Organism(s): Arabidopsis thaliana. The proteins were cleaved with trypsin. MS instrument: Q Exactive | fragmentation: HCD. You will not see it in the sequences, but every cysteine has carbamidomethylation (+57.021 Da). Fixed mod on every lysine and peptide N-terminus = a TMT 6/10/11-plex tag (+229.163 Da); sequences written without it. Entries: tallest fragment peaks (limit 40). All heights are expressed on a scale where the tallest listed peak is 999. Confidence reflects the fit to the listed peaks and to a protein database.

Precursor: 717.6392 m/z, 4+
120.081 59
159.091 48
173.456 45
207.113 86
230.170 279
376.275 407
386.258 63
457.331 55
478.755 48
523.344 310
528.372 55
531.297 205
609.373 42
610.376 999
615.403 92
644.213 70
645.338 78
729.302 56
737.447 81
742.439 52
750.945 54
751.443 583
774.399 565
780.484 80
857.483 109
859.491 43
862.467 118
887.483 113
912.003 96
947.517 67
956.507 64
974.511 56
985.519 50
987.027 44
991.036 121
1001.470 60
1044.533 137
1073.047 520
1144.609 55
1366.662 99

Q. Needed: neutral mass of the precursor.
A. Neutral mass: 2866.528 Da; formula: (m/z − 1.00728) × 4.

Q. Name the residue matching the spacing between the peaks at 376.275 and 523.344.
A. It works out to 147.069, which fits phenylalanine (F) (residue mass 147.068).

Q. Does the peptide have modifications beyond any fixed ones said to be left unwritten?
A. No reportable modification.

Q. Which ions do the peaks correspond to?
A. [(376.275, "y1"), (523.344, "y2"), (610.376, "y3"), (780.484, "y5"), (1366.662, "y11"), (862.467, "y12²⁺"), (912.003, "y13²⁺"), (947.517, "y14²⁺"), (991.036, "y15²⁺"), (531.297, "b3"), (774.399, "b5"), (887.483, "b6"), (974.511, "b7"), (1144.609, "b9"), (751.443, "b10²⁺"), (857.483, "b12²⁺"), (987.027, "b15²⁺"), (1044.533, "b16²⁺"), (1073.047, "b17²⁺"), (956.507, "b7-H2O"), (742.439, "b10-H2O²⁺"), (859.491, "a6"), (457.331, "internal VK"), (528.372, "internal AVK"), (615.403, "internal SAVK"), (120.081, "imm. F"), (159.091, "imm. W"), (230.170, "cleaved tag")]

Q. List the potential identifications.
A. TAEWGLSAVKPDSGDDGISFK
Match confidence: firm, 99%

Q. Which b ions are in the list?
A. b3, b5, b6, b7, b9, b10, b12, b15, b16 and b17.